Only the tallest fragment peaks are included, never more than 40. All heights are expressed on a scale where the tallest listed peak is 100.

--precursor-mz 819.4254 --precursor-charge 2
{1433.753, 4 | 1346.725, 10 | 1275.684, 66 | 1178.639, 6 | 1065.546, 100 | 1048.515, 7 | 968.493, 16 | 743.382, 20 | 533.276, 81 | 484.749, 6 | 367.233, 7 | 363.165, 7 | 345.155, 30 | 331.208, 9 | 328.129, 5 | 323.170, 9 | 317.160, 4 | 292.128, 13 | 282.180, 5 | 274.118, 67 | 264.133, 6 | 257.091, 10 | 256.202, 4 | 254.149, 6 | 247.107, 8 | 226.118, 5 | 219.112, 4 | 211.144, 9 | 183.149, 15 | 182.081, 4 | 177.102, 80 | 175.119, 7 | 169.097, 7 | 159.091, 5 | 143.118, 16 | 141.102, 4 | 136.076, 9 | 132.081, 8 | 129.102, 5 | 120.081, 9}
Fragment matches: 175.119 -> y1, 331.208 -> y3, 743.382 -> y6, 968.493 -> y8, 484.749 -> y8^2+, 1065.546 -> y9, 533.276 -> y9^2+, 1178.639 -> y10, 1275.684 -> y11, 1346.725 -> y12, 1433.753 -> y13, 292.128 -> b2, 363.165 -> b3, 1048.515 -> y9-17, 274.118 -> b2-18, 345.155 -> b3-18, 177.102 -> a1, 264.133 -> a2, 141.102 -> int AP-28, 169.097 -> int AP, 183.149 -> int PL-28, 211.144 -> int PL, 226.118 -> int PQ, 282.180 -> int APL, 323.170 -> int PPQ, 120.081 -> F immonium, 159.091 -> W immonium
Best hit: [Carbamidomethyl]-FSAPLPPQPWEGVR
Confidence: strong, 85%
Cleavages seen: 9 of 13
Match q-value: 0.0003
Order taken from the database: P7-Q8, P9-E11, G12-V13

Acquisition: Digest: trypsin. MS/MS fragmentation: HCD.